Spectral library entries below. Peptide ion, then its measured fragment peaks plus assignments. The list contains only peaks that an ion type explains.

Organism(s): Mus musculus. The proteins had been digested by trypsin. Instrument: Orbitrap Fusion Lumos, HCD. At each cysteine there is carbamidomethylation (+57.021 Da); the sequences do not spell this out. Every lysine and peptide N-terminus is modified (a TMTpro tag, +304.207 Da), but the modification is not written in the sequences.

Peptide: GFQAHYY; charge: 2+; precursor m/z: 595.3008
110.071;71.8 = imm. H
120.081;3.4 = imm. F
136.075;16.1 = imm. Y
181.108;5.8 = int. AH-28
182.081;2.6 = y1
209.103;4.4 = int. AH
273.134;5.8 = int. HY-28
301.129;9.4 = int. HY
305.214;8.6 = intact tag
345.144;6.3 = y2
362.235;8.1 = b1
372.166;2.3 = int. AHY
423.233;16.0 = b5(2+)
481.309;4.4 = a2
482.203;7.3 = y3
504.765;2.9 = b6(2+)
509.304;16.1 = b2
609.366;6.8 = a3
637.362;51.4 = b3
680.404;13.1 = a4
708.399;100.0 = b4
Certainty: secure

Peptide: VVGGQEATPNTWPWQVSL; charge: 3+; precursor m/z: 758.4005
159.092;53.0 = imm. W
219.134;41.8 = y2
295.140;28.9 = int. TPN-18
305.214;80.3 = intact tag
313.150;38.1 = int. TPN
404.283;99.7 = b1
412.198;100.0 = int. PWQ
503.351;81.8 = b2
511.266;27.1 = int. PWQV
560.372;46.0 = b3
617.394;58.4 = b4
745.452;69.9 = b5
874.494;42.5 = b6
945.531;38.0 = b7
1046.579;57.9 = b8
Certainty: secure

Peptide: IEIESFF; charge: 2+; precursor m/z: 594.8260
120.081;100.0 = imm. F
166.086;22.6 = y1
207.112;19.5 = int. SF-28
235.107;6.0 = int. SF
305.214;18.5 = intact tag
313.154;11.8 = y2
390.303;7.5 = a1
418.298;25.8 = b1
519.345;4.2 = a2
547.341;60.4 = b2
632.430;4.7 = a3
660.424;33.3 = b3
789.467;30.6 = b4
858.488;31.7 = b5-18
876.498;19.1 = b5
Certainty: secure